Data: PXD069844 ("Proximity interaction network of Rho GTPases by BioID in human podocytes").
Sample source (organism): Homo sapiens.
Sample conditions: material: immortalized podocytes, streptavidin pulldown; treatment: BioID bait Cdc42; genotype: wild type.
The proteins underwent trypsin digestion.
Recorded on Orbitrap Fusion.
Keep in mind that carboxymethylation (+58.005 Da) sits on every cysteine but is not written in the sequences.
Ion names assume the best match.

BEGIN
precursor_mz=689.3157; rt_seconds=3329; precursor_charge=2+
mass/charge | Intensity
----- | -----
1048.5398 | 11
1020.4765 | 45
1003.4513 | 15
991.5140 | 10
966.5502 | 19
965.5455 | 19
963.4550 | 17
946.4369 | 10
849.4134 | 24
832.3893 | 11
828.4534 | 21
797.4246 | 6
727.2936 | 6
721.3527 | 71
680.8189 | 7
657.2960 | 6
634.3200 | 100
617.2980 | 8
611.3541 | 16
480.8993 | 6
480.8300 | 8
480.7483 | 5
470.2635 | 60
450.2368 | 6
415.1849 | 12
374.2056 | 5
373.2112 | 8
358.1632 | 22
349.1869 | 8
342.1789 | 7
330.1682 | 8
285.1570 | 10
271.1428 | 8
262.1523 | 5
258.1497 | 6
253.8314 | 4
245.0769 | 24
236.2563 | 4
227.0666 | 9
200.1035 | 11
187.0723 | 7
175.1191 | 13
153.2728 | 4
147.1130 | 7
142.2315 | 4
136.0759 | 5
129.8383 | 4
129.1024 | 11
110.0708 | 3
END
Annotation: 175.1191: y1, 227.0666: b2-H2O, 245.0769: b2, 262.1523: y2, 285.1570: int. LGN, 330.1682: a3, 349.1869: y3, 358.1632: b3, 415.1849: b4, 450.2368: y4, 617.2980: y6-NH3, 634.3200: y6, 721.3527: y7, 727.2936: b7-NH3, 832.3893: y8-NH3, 849.4134: y8, 946.4369: y9-NH3, 963.4550: y9, 1003.4513: y10-NH3, 1020.4765: y10
Likeliest peptide: (fo)-SELGNQSPSTSSR
Assignment confidence: 85%
Close rivals: S(fo)ELGNQSPSTSSR - 5%
Localization is not certain.
Modified residues: formylation on the N-terminus; Share of listed intensity explained: 59%; Cleavages seen: 10 of 12; Source protein: Torsin-1A-interacting protein 1 (TOR1AIP1, Q5JTV8); Protein's organism: Homo sapiens; Measured neutral mass: 1376.617 Da